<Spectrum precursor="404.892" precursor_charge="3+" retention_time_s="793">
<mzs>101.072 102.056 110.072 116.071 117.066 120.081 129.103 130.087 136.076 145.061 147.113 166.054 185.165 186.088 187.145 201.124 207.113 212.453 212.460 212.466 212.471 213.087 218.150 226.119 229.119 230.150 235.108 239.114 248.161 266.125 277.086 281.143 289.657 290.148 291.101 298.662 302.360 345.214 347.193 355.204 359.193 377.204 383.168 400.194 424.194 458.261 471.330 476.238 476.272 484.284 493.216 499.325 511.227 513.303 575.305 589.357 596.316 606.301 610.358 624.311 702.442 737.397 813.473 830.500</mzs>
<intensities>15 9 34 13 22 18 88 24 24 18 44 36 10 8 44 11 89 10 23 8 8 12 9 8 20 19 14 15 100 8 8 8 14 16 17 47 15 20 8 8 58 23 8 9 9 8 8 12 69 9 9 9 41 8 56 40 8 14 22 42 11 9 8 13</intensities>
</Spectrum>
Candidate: SGTHQIIVETK
Confidence: tentative
Not ruled out: SGTHQILVETK [tentative]
Observed mass: 1211.654 Da
Ion assignments under the best match:
147.113,y1
248.161,y2
377.204,y3
476.272,y4
589.357,y5
702.442,y6
830.500,y7
484.284,y8^2
145.061,b2
383.168,b4
511.227,b5
624.311,b6
737.397,b7
129.103,y1-H2O
130.087,y1-NH3
230.150,y2-H2O
116.071,y2-NH3^2
359.193,y3-H2O
458.261,y4-H2O
813.473,y7-NH3
493.216,b5-H2O
606.301,b6-H2O
117.066,a2
596.316,a6
201.124,internal-VE-CO
229.119,internal-VE
239.114,internal-TH
266.125,internal-HQ
424.194,internal-GTHQ
101.072,Q immonium
102.056,E immonium
110.072,H immonium

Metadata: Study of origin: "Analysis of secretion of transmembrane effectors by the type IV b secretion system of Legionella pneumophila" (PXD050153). The sample was obtained from Legionella pneumophila. enzyme=trypsin. Instrument used: Q Exactive. Fragmentation used: HCD.